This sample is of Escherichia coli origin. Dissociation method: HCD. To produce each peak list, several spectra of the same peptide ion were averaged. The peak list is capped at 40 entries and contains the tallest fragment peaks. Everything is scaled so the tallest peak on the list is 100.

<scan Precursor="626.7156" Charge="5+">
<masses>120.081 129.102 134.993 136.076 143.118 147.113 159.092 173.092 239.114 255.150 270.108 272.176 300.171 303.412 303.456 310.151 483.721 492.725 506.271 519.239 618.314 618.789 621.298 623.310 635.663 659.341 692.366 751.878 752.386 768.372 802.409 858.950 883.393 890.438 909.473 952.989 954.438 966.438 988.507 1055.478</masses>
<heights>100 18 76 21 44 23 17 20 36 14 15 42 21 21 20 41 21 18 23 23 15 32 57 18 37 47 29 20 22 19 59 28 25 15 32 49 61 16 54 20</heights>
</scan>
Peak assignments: F immonium (120.081), y14(2+) (802.409), b6 (621.298), y18(2+) (988.507), y17(2+) (952.989), y18(3+) (659.341), b3 (310.151), y17(3+) (635.663), b2 (239.114), y16(2+) (909.473), y19(3+) (692.366), y15(2+) (858.950), b8 (883.393), b10-18(2+) (519.239), b5 (506.271), y1 (147.113), y13(2+) M+1 (752.386), b9-18(2+) (483.721), Y immonium (136.076), internal-TA (173.092), b10 (1055.478), y13(2+) (751.878), b7 (768.372), prec-17(5+) (623.310), y1-18 (129.102), b9(2+) (492.725), b9-18 (966.438)
Best candidate: THAPVDFDTAVASTITSHDAGYINKQLEK
Certainty: 99%
Modified residues: none; Chemical formula: C137H213N37O47; Theoretical neutral mass: 3128.5415 Da; Matched intensity: 69%; Bond coverage: 15 of 28; Source protein: Formate acetyltransferase 1 (pflB, P09373); Protein positions: 68-96; Order taken from the database: T1-H2, P4-V5, S17-E28